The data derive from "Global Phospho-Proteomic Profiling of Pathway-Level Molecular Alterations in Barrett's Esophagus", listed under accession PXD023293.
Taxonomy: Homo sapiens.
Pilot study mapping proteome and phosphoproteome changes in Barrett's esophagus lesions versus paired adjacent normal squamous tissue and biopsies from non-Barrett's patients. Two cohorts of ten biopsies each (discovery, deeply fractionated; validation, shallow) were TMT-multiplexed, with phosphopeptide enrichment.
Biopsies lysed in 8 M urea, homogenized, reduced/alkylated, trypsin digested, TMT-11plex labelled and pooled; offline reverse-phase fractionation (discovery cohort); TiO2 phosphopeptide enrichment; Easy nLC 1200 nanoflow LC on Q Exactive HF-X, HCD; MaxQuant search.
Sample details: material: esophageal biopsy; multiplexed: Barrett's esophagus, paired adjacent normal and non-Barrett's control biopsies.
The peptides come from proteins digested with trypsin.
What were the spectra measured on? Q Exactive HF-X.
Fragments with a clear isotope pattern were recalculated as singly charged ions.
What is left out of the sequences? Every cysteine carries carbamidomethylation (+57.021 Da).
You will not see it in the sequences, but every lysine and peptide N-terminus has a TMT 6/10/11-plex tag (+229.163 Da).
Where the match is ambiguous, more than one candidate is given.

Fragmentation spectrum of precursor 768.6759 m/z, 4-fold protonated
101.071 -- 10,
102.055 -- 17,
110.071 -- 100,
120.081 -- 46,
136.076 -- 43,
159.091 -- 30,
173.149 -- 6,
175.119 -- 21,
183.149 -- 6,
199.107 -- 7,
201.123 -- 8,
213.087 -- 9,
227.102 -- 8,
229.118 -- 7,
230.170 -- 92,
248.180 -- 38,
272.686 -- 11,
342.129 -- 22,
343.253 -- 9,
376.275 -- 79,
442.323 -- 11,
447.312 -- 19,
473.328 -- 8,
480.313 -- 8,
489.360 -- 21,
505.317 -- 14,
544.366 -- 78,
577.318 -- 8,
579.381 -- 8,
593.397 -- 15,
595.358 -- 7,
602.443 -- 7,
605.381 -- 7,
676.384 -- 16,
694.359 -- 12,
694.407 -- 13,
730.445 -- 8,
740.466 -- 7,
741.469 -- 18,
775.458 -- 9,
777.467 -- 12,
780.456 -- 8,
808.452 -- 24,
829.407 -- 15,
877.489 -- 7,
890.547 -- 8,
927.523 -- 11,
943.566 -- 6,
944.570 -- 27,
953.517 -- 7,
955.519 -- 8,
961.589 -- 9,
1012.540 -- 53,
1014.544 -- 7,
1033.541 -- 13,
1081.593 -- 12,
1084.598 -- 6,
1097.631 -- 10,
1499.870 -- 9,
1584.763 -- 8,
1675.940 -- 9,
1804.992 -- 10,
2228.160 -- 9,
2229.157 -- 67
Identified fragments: 102.055 (imm(E)), 110.071 (imm(H)), 120.081 (imm(F)), 159.091 (imm(W)), 201.123 (int VE-CO), 229.118 (int VE), 230.170 (intact tag), 272.686 (y3++), 376.275 (y1), 447.312 (y2), 544.366 (y3), 577.318 (b3), 676.384 (b4), 730.445 (y4), 775.458 (b5), 953.517 (b12++), 1033.541 (b7), 1084.598 (y14++), 1675.940 (b10), 1804.992 (b11), 2229.157 (b15)
Likeliest peptide: EAFVVEEWVKETHADLWPAK (confidence 99%)
Modifications: only the fixed ones | Theoretical neutral mass: 3070.6736 Da | Protein's organism: Homo sapiens | Observed mass: 3070.674 Da